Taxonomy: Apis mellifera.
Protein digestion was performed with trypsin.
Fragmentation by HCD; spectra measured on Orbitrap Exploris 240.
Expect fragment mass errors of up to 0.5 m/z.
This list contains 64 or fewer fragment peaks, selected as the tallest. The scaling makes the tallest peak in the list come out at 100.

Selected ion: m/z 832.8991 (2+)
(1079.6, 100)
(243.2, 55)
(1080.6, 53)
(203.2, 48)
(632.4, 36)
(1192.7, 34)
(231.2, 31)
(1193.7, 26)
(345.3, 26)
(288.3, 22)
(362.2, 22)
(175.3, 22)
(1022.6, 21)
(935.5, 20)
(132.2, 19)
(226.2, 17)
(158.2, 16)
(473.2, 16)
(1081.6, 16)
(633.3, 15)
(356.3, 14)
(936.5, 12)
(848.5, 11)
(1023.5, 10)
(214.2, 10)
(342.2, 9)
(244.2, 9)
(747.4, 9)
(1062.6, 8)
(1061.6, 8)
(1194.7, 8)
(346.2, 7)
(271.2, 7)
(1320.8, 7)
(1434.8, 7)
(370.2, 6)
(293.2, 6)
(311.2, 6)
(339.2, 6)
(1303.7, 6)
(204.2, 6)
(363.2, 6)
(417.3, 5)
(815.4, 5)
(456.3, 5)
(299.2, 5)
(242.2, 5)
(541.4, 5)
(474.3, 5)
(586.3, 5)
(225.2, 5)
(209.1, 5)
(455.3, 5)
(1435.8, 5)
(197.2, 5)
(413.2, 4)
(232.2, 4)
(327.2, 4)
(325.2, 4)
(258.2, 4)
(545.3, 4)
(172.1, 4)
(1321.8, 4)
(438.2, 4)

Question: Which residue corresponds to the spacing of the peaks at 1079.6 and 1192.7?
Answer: The gap comes to 113.1. The residue that fits is leucine or isoleucine (L/I), residue mass 113.1.

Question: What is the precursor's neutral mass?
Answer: 1663.784 Da, calculated as (m/z − 1.00728) × 2.

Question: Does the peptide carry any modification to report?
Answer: No, there is none to report.

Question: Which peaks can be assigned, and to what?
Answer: 175.3: y1, 288.3: y2, 417.3: y3, 545.3: y4, 632.4: y5, 747.4: y6, 848.5: y7, 935.5: y8, 1022.6: y9, 1079.6: y10, 1192.7: y11, 1320.8: y12, 1434.8: y13, 231.2: b2, 345.3: b3, 473.2: b4, 586.3: b5, 158.2: y1-NH3, 271.2: y2-NH3, 1061.6: y10-H2O, 1062.6: y10-NH3, 1303.7: y12-NH3, 214.2: b2-NH3, 327.2: b3-H2O, 455.3: b4-H2O, 456.3: b4-NH3, 203.2: a2, 474.3: b4+i, 633.3: y5+i, 936.5: y8+i, 1023.5: y9+i, 1080.6: y10+i, 1193.7: y11+i, 1321.8: y12+i, 1435.8: y13+i

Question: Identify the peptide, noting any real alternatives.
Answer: MVNQLGSSTDSQELR
Certainty: confident

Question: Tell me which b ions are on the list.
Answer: b2, b3, b4 and b5.